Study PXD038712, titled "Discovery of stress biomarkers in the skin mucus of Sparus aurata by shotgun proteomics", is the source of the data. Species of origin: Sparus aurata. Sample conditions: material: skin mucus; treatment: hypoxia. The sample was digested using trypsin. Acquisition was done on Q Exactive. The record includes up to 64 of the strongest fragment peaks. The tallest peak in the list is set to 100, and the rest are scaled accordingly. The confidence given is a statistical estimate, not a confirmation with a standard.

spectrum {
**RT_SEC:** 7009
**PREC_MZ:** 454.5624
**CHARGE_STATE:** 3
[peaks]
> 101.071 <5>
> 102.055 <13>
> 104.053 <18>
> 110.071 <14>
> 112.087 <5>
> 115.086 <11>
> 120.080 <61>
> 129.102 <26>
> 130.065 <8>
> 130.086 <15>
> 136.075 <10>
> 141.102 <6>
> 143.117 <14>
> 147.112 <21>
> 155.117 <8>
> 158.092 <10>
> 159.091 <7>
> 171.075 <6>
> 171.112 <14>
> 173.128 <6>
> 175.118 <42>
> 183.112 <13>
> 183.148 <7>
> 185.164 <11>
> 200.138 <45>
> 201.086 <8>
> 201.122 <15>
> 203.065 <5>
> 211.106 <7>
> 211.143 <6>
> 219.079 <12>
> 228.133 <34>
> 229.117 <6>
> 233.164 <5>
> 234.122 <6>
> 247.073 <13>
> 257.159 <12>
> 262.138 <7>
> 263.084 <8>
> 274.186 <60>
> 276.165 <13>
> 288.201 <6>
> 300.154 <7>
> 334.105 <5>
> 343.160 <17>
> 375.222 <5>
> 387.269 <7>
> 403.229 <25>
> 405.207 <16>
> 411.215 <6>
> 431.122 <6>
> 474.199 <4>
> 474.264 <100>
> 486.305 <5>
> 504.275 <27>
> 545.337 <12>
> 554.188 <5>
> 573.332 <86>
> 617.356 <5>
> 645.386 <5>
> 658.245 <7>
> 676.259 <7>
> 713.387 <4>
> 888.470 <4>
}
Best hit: NLDMDSIVAEVR
ID confidence: 98%
Calculated monoisotopic mass: 1360.6657 Da
Matched intensity: 62%
Bonds covered: 9 of 11
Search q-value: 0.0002
Precursor neutral mass: 1360.665 Da
Fragment ions:
y4: 474.264
y5: 573.332
y2: 274.186
a2: 200.138
y1: 175.118
b2: 228.133
y3: 403.229
M immonium: 104.053
b3: 343.160
internal SI: 201.122
internal VA: 171.112
internal VA-CO: 143.117
internal SI-H2O: 183.112
E immonium: 102.055
internal DM: 247.073
internal DM-CO: 219.079
y2-NH3: 257.159
y1-NH3: 158.092
internal AE: 201.086
internal VAE: 300.154
b6-H2O: 658.245
b6: 676.259
b2-NH3: 211.106
internal SI-CO: 173.128
internal LD: 229.117
internal DS: 203.065
R-NH3 immonium: 112.087
internal MDS: 334.105
b4: 474.199
y8: 888.470